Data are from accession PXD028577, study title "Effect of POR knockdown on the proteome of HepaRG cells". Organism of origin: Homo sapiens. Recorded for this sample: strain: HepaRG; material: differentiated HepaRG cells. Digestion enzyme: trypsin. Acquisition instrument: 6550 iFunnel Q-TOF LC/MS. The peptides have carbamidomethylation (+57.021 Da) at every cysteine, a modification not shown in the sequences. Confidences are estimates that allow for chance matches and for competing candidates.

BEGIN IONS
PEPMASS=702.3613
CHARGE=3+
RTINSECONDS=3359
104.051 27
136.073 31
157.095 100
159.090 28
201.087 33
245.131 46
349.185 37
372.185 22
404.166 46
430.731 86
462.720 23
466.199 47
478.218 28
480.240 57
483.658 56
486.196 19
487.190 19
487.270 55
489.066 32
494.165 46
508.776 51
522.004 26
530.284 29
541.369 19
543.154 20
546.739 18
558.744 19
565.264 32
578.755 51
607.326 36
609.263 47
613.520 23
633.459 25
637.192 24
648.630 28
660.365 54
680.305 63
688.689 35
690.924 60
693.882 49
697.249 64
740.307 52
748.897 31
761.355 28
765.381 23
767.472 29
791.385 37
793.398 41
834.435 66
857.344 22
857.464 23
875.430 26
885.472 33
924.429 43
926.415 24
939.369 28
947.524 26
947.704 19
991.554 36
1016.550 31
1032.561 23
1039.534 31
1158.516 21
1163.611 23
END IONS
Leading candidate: [Carbamyl]-LLVEHQAISFMLAEMAMK
Reliability: 80%
Alternatives: none in contention
Precursor neutral mass: 2104.062 Da
Fragment ions: 349.185 y3; 480.240 y4; 609.263 y5; 680.305 y6; 793.398 y7; 924.429 y8; 462.720 y8 2+; 1158.516 y10; 157.095 b1; 834.435 b7; 947.524 b8; 748.897 b13 2+; 1016.550 b9-H2O; 508.776 b9-H2O 2+; 1163.611 b10-H2O; 466.199 internal EHQA; 104.051 Imm-M